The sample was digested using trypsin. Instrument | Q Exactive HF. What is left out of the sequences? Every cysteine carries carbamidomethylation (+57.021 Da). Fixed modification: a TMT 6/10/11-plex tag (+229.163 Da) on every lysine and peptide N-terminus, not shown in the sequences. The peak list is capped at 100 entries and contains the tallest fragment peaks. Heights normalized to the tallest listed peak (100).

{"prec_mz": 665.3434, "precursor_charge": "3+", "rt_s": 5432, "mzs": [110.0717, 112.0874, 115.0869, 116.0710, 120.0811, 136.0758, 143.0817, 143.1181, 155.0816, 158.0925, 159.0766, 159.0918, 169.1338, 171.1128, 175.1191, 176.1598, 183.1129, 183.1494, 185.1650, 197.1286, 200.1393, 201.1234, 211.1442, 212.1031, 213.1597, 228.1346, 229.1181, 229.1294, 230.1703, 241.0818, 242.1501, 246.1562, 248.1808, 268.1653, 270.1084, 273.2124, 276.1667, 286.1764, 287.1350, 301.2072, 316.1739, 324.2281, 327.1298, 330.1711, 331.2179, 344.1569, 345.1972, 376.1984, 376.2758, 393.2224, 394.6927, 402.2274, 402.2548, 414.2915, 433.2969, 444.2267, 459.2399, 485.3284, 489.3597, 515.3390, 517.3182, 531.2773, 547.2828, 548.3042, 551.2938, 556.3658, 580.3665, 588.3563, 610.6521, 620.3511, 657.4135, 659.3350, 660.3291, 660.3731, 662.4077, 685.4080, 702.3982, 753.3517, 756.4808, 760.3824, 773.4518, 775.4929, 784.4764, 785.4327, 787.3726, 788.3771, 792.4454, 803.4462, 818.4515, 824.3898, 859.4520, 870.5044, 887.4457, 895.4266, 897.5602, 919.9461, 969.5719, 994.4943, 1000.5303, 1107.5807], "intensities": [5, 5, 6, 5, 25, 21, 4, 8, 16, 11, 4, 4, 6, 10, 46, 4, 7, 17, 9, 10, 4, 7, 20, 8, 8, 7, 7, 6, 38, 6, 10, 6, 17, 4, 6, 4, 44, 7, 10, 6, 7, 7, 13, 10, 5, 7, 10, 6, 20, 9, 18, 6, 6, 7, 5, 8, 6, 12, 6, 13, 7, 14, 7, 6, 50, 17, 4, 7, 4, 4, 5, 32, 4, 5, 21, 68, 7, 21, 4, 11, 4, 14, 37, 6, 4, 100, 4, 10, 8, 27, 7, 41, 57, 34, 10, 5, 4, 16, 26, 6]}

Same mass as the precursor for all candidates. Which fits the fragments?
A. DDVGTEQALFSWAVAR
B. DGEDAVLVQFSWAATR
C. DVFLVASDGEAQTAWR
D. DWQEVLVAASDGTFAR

D = DWQEVLVAASDGTFAR. The b and y ions that match come to 3 for A, 3 for B, 2 for C and 15 for D.

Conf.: confident
What each peak is: R-NH3 immonium = 112.0874 | F immonium = 120.0811 | y1-NH3 = 158.0925 | W immonium = 159.0918 | y1 = 175.1191 | y2-NH3 = 229.1294 | cleaved tag = 230.1703 | internal VAA = 242.1501 | y2 = 246.1562 | b1 = 345.1972 | y3-NH3 = 376.1984 | y3 = 393.2224 | b2 = 531.2773 | y5 = 551.2938 | b3 = 659.3350 | y7 = 753.3517 | a4 = 760.3824 | b4 = 788.3771 | y8 = 824.3898 | a5 = 859.4520 | b5 = 887.4457 | y9 = 895.4266 | y10 = 994.4943 | b6 = 1000.5303 | y11 = 1107.5807
Likely interfering peptide: AIAAEVLQVPLIVGDTR (3+), giving y2 = 276.1667 | b2 = 414.2915 | b3 = 485.3284 | y5 = 547.2828 | b4 = 556.3658 | b5 = 685.4080 | y7 = 773.4518 | b6 = 784.4764 | y8 = 870.5044 | b7 = 897.5602 | y9 = 969.5719